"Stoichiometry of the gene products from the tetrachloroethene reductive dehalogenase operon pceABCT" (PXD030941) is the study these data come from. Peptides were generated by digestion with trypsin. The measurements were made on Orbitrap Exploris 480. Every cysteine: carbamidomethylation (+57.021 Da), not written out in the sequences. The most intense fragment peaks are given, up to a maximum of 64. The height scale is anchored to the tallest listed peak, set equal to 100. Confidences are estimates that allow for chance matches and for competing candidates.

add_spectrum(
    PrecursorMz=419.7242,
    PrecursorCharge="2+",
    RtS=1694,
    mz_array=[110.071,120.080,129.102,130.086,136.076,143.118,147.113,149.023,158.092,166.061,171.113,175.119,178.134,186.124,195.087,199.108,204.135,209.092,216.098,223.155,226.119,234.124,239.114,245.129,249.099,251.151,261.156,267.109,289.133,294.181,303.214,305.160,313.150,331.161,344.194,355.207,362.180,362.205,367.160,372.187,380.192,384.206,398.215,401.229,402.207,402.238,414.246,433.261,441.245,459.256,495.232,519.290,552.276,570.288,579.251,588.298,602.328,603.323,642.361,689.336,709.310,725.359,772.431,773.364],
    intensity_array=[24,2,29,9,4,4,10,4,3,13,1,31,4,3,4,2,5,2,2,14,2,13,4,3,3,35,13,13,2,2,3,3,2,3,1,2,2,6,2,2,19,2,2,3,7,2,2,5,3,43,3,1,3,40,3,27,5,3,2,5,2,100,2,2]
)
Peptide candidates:
* LHEPTGGK [0.99]
Modified residues: none
Elemental formula: C36H59N11O12
Error: -0.7 ppm
Intensity explained: 72%
Backbone bonds with an ion: 7 of 7
Observed mass: 837.434 Da
Assigned peaks: y1 = 147.113 | y2 = 204.135 | y3 = 261.156 | y4 = 362.205 | y5 = 459.256 | y6 = 588.298 | y7 = 725.359 | b2 = 251.151 | b3 = 380.192 | y1-H2O = 129.102 | y1-NH3 = 130.086 | y2-H2O = 186.124 | y4-H2O = 344.194 | y5-H2O = 441.245 | y6-H2O = 570.288 | b3-H2O = 362.180 | a2 = 223.155 | int PT-CO = 171.113 | int PT = 199.108 | int TGG = 216.098 | int HE-CO = 239.114 | int HE-H2O = 249.099 | int HE = 267.109 | int PTGG = 313.150 | imm(H) = 110.071